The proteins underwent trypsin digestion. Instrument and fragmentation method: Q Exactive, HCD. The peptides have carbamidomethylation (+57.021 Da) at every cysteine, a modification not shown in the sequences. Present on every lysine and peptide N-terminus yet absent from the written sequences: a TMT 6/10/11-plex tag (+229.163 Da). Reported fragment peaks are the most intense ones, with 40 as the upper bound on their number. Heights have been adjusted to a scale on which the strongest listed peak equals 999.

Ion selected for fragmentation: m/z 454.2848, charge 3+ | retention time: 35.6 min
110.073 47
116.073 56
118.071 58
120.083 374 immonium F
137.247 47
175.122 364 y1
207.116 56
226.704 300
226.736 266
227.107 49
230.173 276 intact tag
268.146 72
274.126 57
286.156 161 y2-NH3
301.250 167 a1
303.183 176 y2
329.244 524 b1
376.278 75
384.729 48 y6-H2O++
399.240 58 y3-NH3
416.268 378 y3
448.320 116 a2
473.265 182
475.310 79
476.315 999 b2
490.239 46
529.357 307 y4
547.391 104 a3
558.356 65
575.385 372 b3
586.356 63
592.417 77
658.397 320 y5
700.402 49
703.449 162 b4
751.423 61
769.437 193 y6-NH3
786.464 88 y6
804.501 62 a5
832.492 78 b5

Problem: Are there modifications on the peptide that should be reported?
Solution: No modification to report.

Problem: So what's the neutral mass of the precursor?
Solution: It comes to 1359.833 Da, via (m/z − 1.00728) × 3.

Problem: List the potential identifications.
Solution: VFVQEILQR
Confidence: confident
Runners-up: none close

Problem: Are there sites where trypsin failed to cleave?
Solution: No missed sites.

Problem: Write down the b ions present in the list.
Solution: b1, b2, b3, b4 and b5.

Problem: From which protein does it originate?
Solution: Nuclear cap-binding protein subunit 1 (ABH1, Q9SIU2), residues 444 to 452 (not unique: other genes encoding it, 5).